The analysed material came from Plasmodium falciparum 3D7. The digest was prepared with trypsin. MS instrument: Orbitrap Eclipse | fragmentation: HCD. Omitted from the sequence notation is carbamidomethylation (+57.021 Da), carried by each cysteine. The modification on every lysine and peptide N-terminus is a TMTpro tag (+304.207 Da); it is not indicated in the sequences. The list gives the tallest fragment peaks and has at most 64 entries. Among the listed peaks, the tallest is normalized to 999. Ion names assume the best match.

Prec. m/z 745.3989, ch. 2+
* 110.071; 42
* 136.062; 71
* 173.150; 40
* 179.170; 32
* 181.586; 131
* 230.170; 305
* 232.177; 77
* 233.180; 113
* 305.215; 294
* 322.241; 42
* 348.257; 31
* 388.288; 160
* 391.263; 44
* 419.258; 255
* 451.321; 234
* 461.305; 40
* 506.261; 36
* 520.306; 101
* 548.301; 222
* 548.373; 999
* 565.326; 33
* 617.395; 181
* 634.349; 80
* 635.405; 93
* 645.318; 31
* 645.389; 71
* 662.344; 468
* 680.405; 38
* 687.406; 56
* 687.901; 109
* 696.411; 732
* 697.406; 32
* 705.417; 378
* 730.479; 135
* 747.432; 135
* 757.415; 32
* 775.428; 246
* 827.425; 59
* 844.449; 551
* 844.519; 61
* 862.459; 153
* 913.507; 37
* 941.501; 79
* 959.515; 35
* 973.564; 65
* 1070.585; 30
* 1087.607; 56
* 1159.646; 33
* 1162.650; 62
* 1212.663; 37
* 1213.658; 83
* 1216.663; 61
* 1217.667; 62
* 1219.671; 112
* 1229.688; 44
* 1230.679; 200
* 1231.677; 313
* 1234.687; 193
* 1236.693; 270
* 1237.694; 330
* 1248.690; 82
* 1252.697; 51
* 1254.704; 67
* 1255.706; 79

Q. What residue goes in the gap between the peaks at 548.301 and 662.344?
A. Taking the difference yields 114.043, in agreement with asparagine (N), residue mass 114.043.

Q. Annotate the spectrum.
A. 451.321 y1 | 548.373 y2 | 419.258 b1 | 548.301 b2 | 662.344 b3 | 775.428 b4 | 617.395 y3-H3PO4 | 730.479 y4-H3PO4 | 844.519 y5-H3PO4 | 973.564 y6-H3PO4 | 645.318 b3-NH3 | 757.415 b4-H2O | 844.449 b5-H3PO4 | 941.501 b6-H3PO4 | 391.263 a1 | 520.306 a2 | 634.349 a3 | 747.432 a4 | 696.411 prec-H3PO4++ | 305.215 whole tag

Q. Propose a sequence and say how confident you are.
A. NENIS[Phospho]PK
ID confidence: 0.99

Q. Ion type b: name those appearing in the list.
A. b1, b2, b3 and b4.

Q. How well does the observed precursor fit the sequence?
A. Error in ppm: -0.1 (calculated m/z 745.3990).

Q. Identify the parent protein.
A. Alternative splicing factor ASF-1, putative (PF3D7_1119800, Q8IIG9), residues 191 to 197.

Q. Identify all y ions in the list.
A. y1 and y2.